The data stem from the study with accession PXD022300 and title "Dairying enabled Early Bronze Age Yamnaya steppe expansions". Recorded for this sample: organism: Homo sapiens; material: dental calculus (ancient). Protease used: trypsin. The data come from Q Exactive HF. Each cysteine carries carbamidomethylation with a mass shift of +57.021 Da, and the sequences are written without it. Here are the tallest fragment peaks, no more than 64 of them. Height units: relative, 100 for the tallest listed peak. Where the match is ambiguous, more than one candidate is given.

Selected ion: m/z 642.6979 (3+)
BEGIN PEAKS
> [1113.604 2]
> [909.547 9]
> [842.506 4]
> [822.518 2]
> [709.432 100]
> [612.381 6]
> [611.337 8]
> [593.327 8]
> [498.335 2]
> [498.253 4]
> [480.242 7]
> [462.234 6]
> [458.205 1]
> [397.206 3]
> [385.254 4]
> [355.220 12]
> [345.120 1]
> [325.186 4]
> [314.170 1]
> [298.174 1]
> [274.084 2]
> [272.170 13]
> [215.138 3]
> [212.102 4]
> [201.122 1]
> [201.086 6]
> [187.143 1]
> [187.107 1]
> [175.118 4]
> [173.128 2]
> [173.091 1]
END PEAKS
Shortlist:
1) EALTTIIAGM[Oxidation]SLPNLLPR (secure)
Modifications: oxidation on M10; Molecular formula: C85H148N22O26S; Bonds covered: 11 of 17; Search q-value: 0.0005
Ions assigned:
  175.118 y1 +R
  272.170 y2 +P
  385.254 y3 +L
  498.335 y4 +L
  612.381 y5 +N
  709.432 y6 +P
  355.220 y6^2
  822.518 y7 +L
  909.547 y8 +S
  1113.604 y10 +GM[Oxidation]
  201.086 b2 +EA
  314.170 b3 +L
  397.206 b4-18
  498.253 b5-18
  611.337 b6-18
  173.091 a2
  173.128 int. SL-28
  187.143 int. LT-28
  201.122 int. SL
  212.102 int. PN
  215.138 int. LT
  298.174 int. SLP
  325.186 int. LPN